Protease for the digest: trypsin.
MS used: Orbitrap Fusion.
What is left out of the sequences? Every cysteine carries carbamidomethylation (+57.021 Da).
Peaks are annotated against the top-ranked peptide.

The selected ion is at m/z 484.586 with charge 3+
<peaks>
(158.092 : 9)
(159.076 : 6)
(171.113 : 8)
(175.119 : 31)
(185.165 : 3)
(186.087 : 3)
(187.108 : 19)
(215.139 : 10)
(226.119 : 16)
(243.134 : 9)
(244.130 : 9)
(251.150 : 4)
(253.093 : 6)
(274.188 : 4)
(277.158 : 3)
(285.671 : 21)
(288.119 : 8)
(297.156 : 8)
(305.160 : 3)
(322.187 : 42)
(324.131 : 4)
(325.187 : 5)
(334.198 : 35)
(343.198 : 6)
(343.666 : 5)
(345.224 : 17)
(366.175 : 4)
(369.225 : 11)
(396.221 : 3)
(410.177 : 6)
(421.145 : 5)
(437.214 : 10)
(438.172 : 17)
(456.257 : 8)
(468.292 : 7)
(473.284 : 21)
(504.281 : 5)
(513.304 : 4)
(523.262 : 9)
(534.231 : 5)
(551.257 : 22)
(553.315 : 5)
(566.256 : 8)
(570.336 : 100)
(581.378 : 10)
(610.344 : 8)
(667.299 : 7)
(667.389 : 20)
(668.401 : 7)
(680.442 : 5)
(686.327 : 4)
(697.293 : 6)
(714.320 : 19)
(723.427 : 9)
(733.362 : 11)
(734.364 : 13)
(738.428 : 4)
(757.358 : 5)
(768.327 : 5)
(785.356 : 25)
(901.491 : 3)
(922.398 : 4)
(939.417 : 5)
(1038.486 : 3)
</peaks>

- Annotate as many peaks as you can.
  175.119 -> y1, 274.188 -> y2, 345.224 -> y3, 473.284 -> y4, 570.336 -> y5, 285.671 -> y5(2+), 667.389 -> y6, 334.198 -> y6(2+), 738.428 -> y7, 901.491 -> y8, 186.087 -> b2, 438.172 -> b4, 551.257 -> b5, 714.320 -> b6, 785.356 -> b7, 456.257 -> y4-17, 277.158 -> y5-17(2+), 421.145 -> b4-17, 534.231 -> b5-17, 697.293 -> b6-17, 768.327 -> b7-17, 158.092 -> a2, 410.177 -> a4, 523.262 -> a5, 686.327 -> a6, 757.358 -> a7, 171.113 -> internal AV, 226.119 -> internal PQ, 251.150 -> internal HL, 253.093 -> internal DH, 297.156 -> internal PQA, 324.131 -> internal ADH, 366.175 -> internal DHL, 396.221 -> internal PQAV, 437.214 -> internal ADHL

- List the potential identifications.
  NADHLYAPPQAVR [99%]

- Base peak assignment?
  The peak at m/z 570.336 belongs to y5, i.e. the last 5 residues (PQAVR), charge 1+.

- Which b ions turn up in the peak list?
  b2, b4, b5, b6 and b7.

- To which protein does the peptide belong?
  Oligopeptide ABC transporter, permease protein (SPO0558, Q5LVY6, Ruegeria pomeroyi), residues 76 to 88.